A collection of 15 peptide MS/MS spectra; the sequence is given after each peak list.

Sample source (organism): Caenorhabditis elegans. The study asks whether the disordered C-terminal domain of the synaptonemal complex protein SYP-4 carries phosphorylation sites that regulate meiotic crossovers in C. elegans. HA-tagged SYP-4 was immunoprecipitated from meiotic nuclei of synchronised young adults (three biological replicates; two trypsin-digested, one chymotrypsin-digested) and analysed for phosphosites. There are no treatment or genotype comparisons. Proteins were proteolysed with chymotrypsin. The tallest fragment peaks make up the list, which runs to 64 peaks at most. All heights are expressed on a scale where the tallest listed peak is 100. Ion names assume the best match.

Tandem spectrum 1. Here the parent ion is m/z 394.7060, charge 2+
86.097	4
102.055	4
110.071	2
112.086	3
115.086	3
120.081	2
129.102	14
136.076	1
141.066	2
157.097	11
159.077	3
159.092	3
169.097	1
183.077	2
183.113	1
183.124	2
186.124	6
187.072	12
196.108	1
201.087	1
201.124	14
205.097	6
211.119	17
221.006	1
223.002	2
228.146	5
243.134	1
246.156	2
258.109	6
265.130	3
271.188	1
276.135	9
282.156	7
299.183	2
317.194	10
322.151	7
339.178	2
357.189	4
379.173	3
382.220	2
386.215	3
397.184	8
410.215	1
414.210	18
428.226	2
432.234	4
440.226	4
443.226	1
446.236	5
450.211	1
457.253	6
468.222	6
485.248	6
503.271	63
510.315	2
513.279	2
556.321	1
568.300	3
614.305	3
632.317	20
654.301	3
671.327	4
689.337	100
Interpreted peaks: {"y1 +W": 205.10, "y2 +A": 276.14, "y3 +R": 432.23, "y4 +A": 503.27, "y5 +E": 632.32, "y6 +G": 689.34, "b2 +VG": 157.10, "b5 +EAR": 513.28, "y5-H2O": 614.31, "y6-H2O": 671.33, "a2": 129.10, "int(GE-CO)": 159.08, "int(EA-H2O)": 183.08, "int(GE)": 187.07, "int(EA)": 201.09, "int(AR)": 228.15, "int(GEA)": 258.11, "int(ARA)": 299.18, "int(EAR-H2O)": 339.18, "int(EAR)": 357.19, "int(GEAR)": 414.21, "int(EARA)": 428.23, "immonium E": 102.06, "immonium R-NH3": 112.09, "immonium W": 159.09}
Peptide matches:
1. VGEARAW, near certain, 99%
Mods: none | Species: Caenorhabditis elegans | Order not fixed by the main ion series: none

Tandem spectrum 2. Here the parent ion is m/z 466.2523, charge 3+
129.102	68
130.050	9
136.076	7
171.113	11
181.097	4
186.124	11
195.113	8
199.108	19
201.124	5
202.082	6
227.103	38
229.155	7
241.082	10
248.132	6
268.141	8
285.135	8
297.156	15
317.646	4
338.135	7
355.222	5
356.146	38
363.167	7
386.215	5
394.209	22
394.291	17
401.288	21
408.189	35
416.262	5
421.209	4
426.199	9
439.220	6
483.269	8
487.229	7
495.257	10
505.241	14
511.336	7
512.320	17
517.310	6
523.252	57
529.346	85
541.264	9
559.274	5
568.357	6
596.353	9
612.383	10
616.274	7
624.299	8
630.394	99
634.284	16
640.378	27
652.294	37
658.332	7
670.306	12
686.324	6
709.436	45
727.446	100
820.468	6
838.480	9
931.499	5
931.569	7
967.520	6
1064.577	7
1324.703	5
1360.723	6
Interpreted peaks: {"y3 +RLL": 401.29, "y4 +Q": 529.35, "y5 +T": 630.39, "y6 +P": 727.45, "b5": 541.26, "b6 +E": 670.31, "y4-H2O": 511.34, "y4-NH3": 512.32, "y5-H2O": 612.38, "y6-H2O": 709.44, "y6-H2O^2": 355.22, "y7-H2O": 838.48, "y8-H2O": 967.52, "y9-H2O": 1064.58, "b3-H2O": 297.16, "b4-H2O": 394.21, "b5-H2O": 523.25, "b6-H2O": 652.29, "int(PT-CO)": 171.11, "int(PT-H2O)": 181.10, "int(GK)": 186.12, "int(PT)": 199.11, "int(PE)": 227.10, "int(PEE-H2O)": 338.14, "int(PEE)": 356.15, "int(TQR)": 386.22, "int(PTQR)": 483.27, "int(PTQRL)": 596.35}
Peptide matches:
1. EGKPEEPTQRLL, very likely, 90%
Mods: none | Species: Caenorhabditis elegans | Order not fixed by the main ion series: E1-E5, R10-L12

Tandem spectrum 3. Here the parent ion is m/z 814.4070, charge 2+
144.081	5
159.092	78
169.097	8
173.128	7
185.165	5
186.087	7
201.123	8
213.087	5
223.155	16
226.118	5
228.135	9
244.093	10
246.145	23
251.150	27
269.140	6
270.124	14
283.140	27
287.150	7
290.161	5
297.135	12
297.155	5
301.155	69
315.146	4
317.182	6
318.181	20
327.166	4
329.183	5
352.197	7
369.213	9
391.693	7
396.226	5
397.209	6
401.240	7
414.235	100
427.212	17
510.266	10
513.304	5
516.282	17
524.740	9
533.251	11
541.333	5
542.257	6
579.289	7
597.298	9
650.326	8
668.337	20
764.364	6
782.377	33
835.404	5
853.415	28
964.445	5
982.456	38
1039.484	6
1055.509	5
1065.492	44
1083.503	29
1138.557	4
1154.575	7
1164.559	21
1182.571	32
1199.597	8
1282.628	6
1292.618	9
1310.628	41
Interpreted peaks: {"y2 +WL": 318.18, "b2 +HL": 251.15, "b3 +T": 352.20, "b5 +GT": 510.27, "b6 +S": 597.30, "b7 +A": 668.34, "b8 +N": 782.38, "b8^2": 391.69, "b9 +A": 853.42, "b9^2": 427.21, "b10 +E": 982.46, "b11 +T": 1083.50, "b11^2": 542.26, "b12 +V": 1182.57, "b13 +Q": 1310.63, "b6-H2O": 579.29, "b7-H2O": 650.33, "b8-H2O": 764.36, "b9-H2O": 835.40, "b10-H2O": 964.45, "b11-H2O": 1065.49, "b11-H2O^2": 533.25, "b12-H2O": 1164.56, "b13-H2O": 1292.62, "a2": 223.16, "a11": 1055.51, "a12": 1154.58, "int(TV-CO)": 173.13, "int(AN)": 186.09, "int(TV)": 201.12, "int(VQ)": 228.14, "int(QW-CO)": 287.15, "int(QW)": 315.15, "int(TVQ)": 329.18, "immonium W": 159.09}
Peptide matches:
1. HLTGTSANAETVQWL, near certain, 99%
Mods: none | Species: Caenorhabditis elegans | Order not fixed by the main ion series: H1-L2, G4-T5, W14-L15

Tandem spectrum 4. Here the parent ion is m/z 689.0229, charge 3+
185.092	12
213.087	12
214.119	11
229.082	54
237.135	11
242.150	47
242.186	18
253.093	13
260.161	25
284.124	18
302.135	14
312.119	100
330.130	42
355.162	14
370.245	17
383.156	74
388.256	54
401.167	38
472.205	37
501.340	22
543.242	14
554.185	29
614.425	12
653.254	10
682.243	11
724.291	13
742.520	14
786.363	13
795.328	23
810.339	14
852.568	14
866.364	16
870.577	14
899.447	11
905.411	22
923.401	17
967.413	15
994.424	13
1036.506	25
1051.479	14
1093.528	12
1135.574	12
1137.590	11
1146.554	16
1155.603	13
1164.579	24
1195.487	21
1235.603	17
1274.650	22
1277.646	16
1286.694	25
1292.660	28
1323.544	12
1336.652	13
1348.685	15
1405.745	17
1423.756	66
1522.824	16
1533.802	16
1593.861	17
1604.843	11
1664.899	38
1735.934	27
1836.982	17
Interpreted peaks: {"y2 +QL": 260.16, "y3 +K": 388.26, "y4 +I": 501.34, "y5 +I": 614.43, "y6 +K": 742.52, "y7 +Q": 870.58, "y11": 1286.69, "y12 +H": 1423.76, "y13 +V": 1522.82, "y14 +A": 1593.86, "y15 +A": 1664.90, "y16 +A": 1735.93, "y17 +T": 1836.98, "b2 +[+42.0106]-GE": 229.08, "b3 +T": 330.13, "b4 +A": 401.17, "b5 +A": 472.21, "b6 +A": 543.24, "b12": 1195.49, "b13 +Q": 1323.54, "y2-H2O": 242.15, "y3-H2O": 370.25, "y12-H2O": 1405.75, "b3-H2O": 312.12, "b4-H2O": 383.16, "a3": 302.14, "int(AAA)": 214.12, "int(VH)": 237.14, "int(KI)": 242.19, "int(HD)": 253.09}
Peptide matches:
1. [+42.0106]-GETAAAVHDDADQKIIKQL, near certain, 99%
Mods: acetylation on the N-terminus | Species: Caenorhabditis elegans | Order not fixed by the main ion series: G1-E2, D9-D12, Q18-L19

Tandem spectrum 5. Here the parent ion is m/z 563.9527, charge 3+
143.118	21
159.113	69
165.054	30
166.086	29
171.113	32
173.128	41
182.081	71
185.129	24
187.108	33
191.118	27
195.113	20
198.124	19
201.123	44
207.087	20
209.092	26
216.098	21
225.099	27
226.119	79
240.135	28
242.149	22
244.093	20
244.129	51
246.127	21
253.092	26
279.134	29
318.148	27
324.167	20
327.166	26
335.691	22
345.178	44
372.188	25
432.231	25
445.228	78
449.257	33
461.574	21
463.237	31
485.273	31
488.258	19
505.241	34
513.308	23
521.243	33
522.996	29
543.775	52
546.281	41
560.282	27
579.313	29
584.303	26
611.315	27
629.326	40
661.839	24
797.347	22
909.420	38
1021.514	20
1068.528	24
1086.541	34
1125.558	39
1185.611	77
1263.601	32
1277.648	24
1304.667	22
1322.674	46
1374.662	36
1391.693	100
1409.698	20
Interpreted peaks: {"y1 +Y": 182.08, "y4 +HSV": 505.24, "b3 +KNE": 372.19, "b9": 1086.54, "b9^2": 543.78, "b10 +V": 1185.61, "b11 +H": 1322.67, "b11^2": 661.84, "b12 +S": 1409.70, "b2-NH3": 226.12, "b9-H2O": 1068.53, "b10-H2O^2": 584.30, "b11-H2O": 1304.67, "b12-H2O": 1391.69, "int(VHS)": 324.17, "int(NEKL)": 485.27}
Peptide matches:
1. KNEKLQESEVHSVY, very likely, 90%
Mods: none | Species: Caenorhabditis elegans | Order not fixed by the main ion series: K1-E3, K4-E9

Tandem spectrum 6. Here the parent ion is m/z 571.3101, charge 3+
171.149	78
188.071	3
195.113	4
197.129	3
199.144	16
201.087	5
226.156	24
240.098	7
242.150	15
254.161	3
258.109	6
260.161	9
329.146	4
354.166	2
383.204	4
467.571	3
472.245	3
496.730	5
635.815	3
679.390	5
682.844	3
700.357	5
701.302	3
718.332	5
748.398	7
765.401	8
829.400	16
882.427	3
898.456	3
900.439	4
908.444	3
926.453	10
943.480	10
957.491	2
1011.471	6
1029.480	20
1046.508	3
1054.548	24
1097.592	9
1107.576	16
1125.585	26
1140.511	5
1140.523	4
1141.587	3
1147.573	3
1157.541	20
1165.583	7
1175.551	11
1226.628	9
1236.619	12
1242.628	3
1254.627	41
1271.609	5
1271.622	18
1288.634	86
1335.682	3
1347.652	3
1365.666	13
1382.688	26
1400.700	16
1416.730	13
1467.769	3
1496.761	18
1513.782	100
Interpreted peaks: {"b2 +PK": 226.16, "b6": 679.39, "b8 +C[+57.0215]S": 926.45, "b9 +K": 1054.55, "b10 +A": 1125.59, "b11 +E": 1254.63, "b12 +Q": 1382.69, "y2-H2O": 199.14, "b8-H2O": 908.44, "b10-H2O": 1107.58, "b11-H2O": 1236.62, "b12-NH3": 1365.67, "b12-H2O^2": 682.84, "a8": 898.46, "a10": 1097.59, "a11": 1226.63, "int(AEQ)": 329.15, "int(PRAEC[+57.0215]S)": 701.30}
Peptide matches:
1. PKPRAEC[+57.0215]SKAEQLVV, very likely, 90%
Mods: carbamidomethylation on C7 | Order not fixed by the main ion series: P1-K2, P3-E6, C7-S8, L13-V15

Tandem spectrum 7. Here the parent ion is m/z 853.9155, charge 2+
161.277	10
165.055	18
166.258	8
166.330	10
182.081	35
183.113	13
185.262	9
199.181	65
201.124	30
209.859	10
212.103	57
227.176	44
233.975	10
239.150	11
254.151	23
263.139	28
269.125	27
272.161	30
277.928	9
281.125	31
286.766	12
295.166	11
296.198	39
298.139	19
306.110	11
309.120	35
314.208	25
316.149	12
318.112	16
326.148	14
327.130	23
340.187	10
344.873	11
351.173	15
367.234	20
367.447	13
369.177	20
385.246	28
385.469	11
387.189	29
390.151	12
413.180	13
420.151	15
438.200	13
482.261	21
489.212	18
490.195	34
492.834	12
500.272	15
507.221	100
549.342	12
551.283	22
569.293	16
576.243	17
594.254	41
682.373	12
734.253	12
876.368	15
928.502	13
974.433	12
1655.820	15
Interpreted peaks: {"y1 +Y": 182.08, "y5": 507.22, "y6 +S": 594.25, "b2 +IL": 227.18, "b3 +S": 314.21, "b4 +A": 385.25, "b9": 928.50, "y5-NH3": 490.20, "y6-H2O": 576.24, "b3-H2O": 296.20, "b4-H2O": 367.23, "b7-H2O": 682.37, "a2": 199.18, "int(LSA-H2O)": 254.15, "int(PNG)": 269.13, "int(LSA)": 272.16, "int(LDS-H2O)": 298.14, "int(LDS)": 316.15, "int(PNGG)": 326.15, "int(SALD)": 387.19, "int(NSPN)": 413.18}
Peptide matches:
1. ILSALDSLDANSPNGGY, very likely, 90%
Mods: none | Species: Caenorhabditis elegans | Order not fixed by the main ion series: L5-D9, A10-N11, P13-G16

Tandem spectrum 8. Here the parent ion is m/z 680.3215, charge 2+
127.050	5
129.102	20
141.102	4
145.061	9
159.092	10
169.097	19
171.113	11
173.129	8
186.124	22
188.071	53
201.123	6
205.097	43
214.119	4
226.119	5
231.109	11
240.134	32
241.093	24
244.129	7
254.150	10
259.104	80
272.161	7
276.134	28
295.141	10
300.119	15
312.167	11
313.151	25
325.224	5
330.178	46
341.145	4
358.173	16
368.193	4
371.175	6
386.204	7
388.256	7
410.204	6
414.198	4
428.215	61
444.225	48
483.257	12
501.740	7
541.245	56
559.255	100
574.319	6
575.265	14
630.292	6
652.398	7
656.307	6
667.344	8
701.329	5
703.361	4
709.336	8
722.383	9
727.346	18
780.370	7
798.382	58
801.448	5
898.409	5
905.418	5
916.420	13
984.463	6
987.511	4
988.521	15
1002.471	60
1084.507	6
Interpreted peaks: {"y1 +W": 205.10, "y2 +A": 276.13, "y4 +PA": 444.23, "y5 +M": 575.27, "y6 +K": 703.36, "y8 +SD": 905.42, "y9 +P": 1002.47, "y9^2": 501.74, "b2 +GS": 145.06, "b3 +N": 259.10, "b4 +V": 358.17, "b9": 916.42, "b11 +PA": 1084.51, "y9-H2O": 984.46, "b2-H2O": 127.05, "b3-H2O": 241.09, "b4-NH3": 341.15, "b9-H2O": 898.41, "a3": 231.11, "a4": 330.18, "int(PAA)": 240.13, "int(PSD)": 300.12, "int(MPAA)": 371.18, "int(PSDK)": 428.22, "int(PSDKM)": 559.26, "int(PSDKMP)": 656.31, "immonium W": 159.09}
Peptide matches:
1. GSNVPSDKMPAAW, near certain, 99%
Mods: none | Species: Caenorhabditis elegans | Order not fixed by the main ion series: G1-S2, S6-D7, P10-A11

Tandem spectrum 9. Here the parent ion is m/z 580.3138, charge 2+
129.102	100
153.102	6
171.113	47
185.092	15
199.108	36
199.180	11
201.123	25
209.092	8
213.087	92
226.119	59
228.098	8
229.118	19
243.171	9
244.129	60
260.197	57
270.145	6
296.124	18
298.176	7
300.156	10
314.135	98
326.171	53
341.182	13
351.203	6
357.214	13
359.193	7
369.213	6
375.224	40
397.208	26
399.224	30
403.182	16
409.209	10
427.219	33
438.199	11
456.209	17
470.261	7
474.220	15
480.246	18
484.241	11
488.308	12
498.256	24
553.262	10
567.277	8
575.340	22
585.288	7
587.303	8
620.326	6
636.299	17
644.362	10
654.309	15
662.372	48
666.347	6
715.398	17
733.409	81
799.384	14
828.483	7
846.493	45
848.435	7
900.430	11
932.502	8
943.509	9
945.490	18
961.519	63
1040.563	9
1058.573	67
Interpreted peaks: {"y2 +KL": 260.20, "y3 +D": 375.22, "y4 +I": 488.31, "y5 +S": 575.34, "y6 +S": 662.37, "y7 +A": 733.41, "y8 +L": 846.49, "y9 +D": 961.52, "y10 +P": 1058.57, "b2 +TP": 199.11, "b3 +D": 314.14, "b4 +L": 427.22, "b5 +A": 498.26, "b6 +S": 585.29, "b9 +SID": 900.43, "y2-NH3": 243.17, "y3-H2O": 357.21, "y6-H2O": 644.36, "y7-H2O": 715.40, "y8-H2O": 828.48, "y9-H2O": 943.51, "y10-H2O": 1040.56, "b3-H2O": 296.12, "b4-H2O": 409.21, "b5-H2O": 480.25, "b6-H2O": 567.28, "b7-H2O": 654.31, "a2": 171.11, "a4": 399.22, "a5": 470.26, "int(PD-CO)": 185.09, "int(SI)": 201.12, "int(PD)": 213.09, "int(DL)": 229.12, "int(DK)": 244.13, "int(DLA)": 300.16, "int(PDL)": 326.17, "int(LASS)": 359.19, "int(PDLA)": 397.21, "int(SSID)": 403.18, "int(PDLAS)": 484.24}
Peptide matches:
1. TPDLASSIDKL, near certain, 99%
Mods: none | Species: Caenorhabditis elegans | Order not fixed by the main ion series: K10-L11

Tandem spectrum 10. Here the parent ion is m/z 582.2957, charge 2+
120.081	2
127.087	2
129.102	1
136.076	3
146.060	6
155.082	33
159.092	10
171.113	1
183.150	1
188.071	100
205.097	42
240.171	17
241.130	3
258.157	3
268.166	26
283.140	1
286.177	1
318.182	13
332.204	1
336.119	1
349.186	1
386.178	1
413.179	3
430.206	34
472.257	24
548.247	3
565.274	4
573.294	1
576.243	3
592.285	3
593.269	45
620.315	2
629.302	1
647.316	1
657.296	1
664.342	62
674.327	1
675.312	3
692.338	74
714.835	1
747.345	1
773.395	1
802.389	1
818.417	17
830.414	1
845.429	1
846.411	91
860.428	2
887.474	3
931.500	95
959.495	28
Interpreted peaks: {"y1 +W": 205.10, "y2 +I": 318.18, "y4 +PG": 472.26, "b2 +TR": 258.16, "b4 +GD": 430.21, "b5 +Y": 593.27, "b6 +V": 692.34, "b8 +PG": 846.41, "b9 +I": 959.50, "b2-NH3": 241.13, "b4-NH3": 413.18, "b5-NH3": 576.24, "b6-H2O": 674.33, "b6-NH3": 675.31, "a5": 565.27, "a6": 664.34, "a8": 818.42, "a9": 931.50, "precursor-H2O^2": 573.29, "int(PG-CO)": 127.09, "int(PG)": 155.08, "int(GI)": 171.11, "int(PGI)": 268.17, "int(GDY)": 336.12, "immonium Y": 136.08, "immonium W": 159.09}
Peptide matches:
1. TRGDYVPGIW, near certain, 99%
Mods: none | Species: Caenorhabditis elegans | Order not fixed by the main ion series: T1-R2, G3-D4, P7-G8

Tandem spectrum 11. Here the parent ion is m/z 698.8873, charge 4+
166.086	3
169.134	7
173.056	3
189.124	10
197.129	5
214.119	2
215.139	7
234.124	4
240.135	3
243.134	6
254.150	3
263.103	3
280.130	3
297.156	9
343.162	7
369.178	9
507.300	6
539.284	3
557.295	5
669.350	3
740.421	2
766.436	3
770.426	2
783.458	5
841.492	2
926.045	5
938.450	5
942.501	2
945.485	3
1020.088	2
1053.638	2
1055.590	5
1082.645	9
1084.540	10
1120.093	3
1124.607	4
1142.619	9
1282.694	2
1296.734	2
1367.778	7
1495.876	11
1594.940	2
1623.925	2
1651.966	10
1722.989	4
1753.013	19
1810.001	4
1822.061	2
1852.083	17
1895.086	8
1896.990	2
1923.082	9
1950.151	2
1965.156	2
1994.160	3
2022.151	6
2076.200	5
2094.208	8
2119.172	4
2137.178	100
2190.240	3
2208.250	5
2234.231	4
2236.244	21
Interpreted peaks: {"y2 +GL": 189.12, "y6": 557.30, "b10": 1084.54, "b17": 1810.00, "b18 +I": 1923.08, "b19 +V": 2022.15, "b20 +D": 2137.18, "b21 +V": 2236.24, "y4-H2O": 343.16, "y6-H2O": 539.28, "y15-NH3^2": 740.42, "b20-H2O": 2119.17, "a18": 1895.09, "a19": 1994.16, "a21": 2208.25, "int(VP-CO)": 169.13, "int(GD)": 173.06, "int(VP)": 197.13, "int(PVG)": 254.15, "int(PVGD)": 369.18}
Peptide matches:
1. GNDKVIREGDIVKRTGAIVDVPVGDGL, very likely, 90%
Mods: none | Species: Caenorhabditis elegans | Order not fixed by the main ion series: G1-D10, I11-A17, P22-D25, G26-L27

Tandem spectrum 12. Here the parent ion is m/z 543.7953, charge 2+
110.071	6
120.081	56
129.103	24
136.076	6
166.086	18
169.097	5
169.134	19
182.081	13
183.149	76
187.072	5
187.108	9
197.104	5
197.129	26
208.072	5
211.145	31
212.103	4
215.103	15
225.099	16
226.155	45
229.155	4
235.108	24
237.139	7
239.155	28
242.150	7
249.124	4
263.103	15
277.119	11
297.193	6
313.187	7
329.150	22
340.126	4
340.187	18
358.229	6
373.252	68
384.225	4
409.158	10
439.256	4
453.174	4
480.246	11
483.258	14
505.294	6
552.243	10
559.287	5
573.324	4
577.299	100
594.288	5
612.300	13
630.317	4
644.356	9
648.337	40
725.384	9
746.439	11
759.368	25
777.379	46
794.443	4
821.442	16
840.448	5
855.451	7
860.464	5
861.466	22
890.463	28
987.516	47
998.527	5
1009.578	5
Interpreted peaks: {"y1 +F": 166.09, "y4 +KGE": 480.25, "y5 +P": 577.30, "y6 +A": 648.34, "y7 +E": 777.38, "y8 +I": 890.46, "y9 +P": 987.52, "b2 +VP": 197.13, "b4 +IE": 439.26, "y2-H2O": 277.12, "y5-H2O": 559.29, "y7-H2O": 759.37, "a2": 169.13, "int(AP)": 169.10, "int(PI-CO)": 183.15, "int(GE)": 187.07, "int(PI)": 211.15, "int(PK)": 226.16, "int(APK)": 297.19, "int(PIE)": 340.19, "immonium F": 120.08}
Peptide matches:
1. VPIEAPKGEF, near certain, 99%
Mods: none | Order not fixed by the main ion series: K7-E9

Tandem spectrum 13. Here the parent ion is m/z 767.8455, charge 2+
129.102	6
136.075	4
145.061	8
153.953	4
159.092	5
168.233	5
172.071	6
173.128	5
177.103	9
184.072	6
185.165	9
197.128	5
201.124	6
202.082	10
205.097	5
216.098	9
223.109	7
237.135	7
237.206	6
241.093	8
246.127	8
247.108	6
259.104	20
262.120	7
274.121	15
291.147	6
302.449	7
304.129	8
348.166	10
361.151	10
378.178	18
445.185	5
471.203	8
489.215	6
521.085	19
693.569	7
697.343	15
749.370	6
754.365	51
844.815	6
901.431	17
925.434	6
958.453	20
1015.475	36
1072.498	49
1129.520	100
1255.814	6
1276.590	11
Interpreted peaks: {"y2 +GF": 223.11, "y7": 697.34, "y8 +G": 754.37, "y9 +F": 901.43, "y10 +G": 958.45, "y11 +G": 1015.48, "y12 +G": 1072.50, "y13 +G": 1129.52, "y14 +F": 1276.59, "b2 +SG": 145.06, "b3 +G": 202.08, "b4 +G": 259.10, "y2-H2O": 205.10, "y3-H2O": 262.12, "b3-H2O": 184.07, "b4-H2O": 241.09, "b6-H2O": 445.19, "int(GGG)": 172.07}
Peptide matches:
1. SGGGFGGGGFGGGRFGGF, near certain, 99%
Mods: none | Species: Homo sapiens | Order not fixed by the main ion series: S1-G2, G12-G16, G17-F18

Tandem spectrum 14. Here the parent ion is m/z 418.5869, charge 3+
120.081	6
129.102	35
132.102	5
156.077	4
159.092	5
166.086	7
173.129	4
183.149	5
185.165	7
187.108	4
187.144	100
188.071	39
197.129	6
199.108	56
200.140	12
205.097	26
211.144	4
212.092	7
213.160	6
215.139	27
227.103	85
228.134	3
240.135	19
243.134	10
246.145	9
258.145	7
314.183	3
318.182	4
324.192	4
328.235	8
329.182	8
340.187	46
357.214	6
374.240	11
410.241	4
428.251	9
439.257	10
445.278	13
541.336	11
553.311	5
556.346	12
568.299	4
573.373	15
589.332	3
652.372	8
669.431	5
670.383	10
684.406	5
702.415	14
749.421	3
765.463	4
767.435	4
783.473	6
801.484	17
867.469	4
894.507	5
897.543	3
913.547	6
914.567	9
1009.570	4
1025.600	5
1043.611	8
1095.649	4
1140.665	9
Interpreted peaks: {"y1 +L": 132.10, "y2 +N": 246.15, "y3 +K": 374.24, "y4 +A": 445.28, "y5 +K": 573.37, "y6 +E": 702.42, "y7 +V": 801.48, "y8 +L": 914.57, "y9 +E": 1043.61, "y10 +P": 1140.67, "b2 +LP": 211.14, "b3 +E": 340.19, "y2-H2O": 228.13, "y3-NH3": 357.21, "y4-NH3": 428.25, "y5-NH3": 556.35, "y6-H2O": 684.41, "y7-H2O": 783.47, "y8-NH3": 897.54, "y9-H2O": 1025.60, "a2": 183.15, "int(AKN)": 314.18, "int(KAK)": 328.24, "int(EKA)": 329.18, "int(PELV)": 439.26, "int(PELVE)": 568.30}
Peptide matches:
1. LPELVEKAKNL, near certain, 99%
Mods: none | Species: Caenorhabditis elegans | Order not fixed by the main ion series: none

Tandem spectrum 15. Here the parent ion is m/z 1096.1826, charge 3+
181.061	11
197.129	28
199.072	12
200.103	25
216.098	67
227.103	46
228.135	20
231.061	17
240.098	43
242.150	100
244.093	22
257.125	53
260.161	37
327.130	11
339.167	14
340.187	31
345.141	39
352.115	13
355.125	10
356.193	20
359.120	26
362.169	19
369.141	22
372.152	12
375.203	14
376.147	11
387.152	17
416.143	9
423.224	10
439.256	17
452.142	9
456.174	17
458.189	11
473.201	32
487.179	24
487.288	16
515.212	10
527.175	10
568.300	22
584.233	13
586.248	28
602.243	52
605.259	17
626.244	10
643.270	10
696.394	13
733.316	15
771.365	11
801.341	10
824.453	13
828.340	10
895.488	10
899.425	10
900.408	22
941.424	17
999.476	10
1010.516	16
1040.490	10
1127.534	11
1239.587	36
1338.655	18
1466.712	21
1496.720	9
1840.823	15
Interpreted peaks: {"y2 +QL": 260.16, "y5 +VGA": 487.29, "b2 +SQ": 216.10, "b3 +E": 345.14, "b4 +Q": 473.20, "b5 +E": 602.24, "b7 +PE": 828.34, "b8 +I": 941.42, "b9 +V": 1040.49, "b13": 1496.72, "b16 +DND": 1840.82, "y2-H2O": 242.15, "b2-NH3": 199.07, "b3-H2O": 327.13, "b4-NH3": 456.17, "b5-H2O": 584.23, "int(VGA)": 228.14, "int(GAQ)": 257.13, "int(PEI)": 340.19, "int(QQV)": 356.19, "int(DDQ)": 359.12, "int(FVD)": 362.17, "int(EQE-H2O)": 369.14, "int(DQQ)": 372.15, "int(VQF)": 375.20, "int(EQE)": 387.15, "int(ADND)": 416.14, "int(PEIV)": 439.26, "int(VDDQ)": 458.19, "int(DDQQ)": 487.18, "int(QEQE)": 515.21, "int(PEIVE)": 568.30, "int(PEIVEK)": 696.39}
Peptide matches:
1. SQEQEPEIVEKQADNDVQFVDDQQVGAQL, very likely, 90%
Mods: none | Species: Caenorhabditis elegans | Order not fixed by the main ion series: S1-Q2, P6-E7, E10-A13, D14-D16, V17-Q24, V25-A27, Q28-L29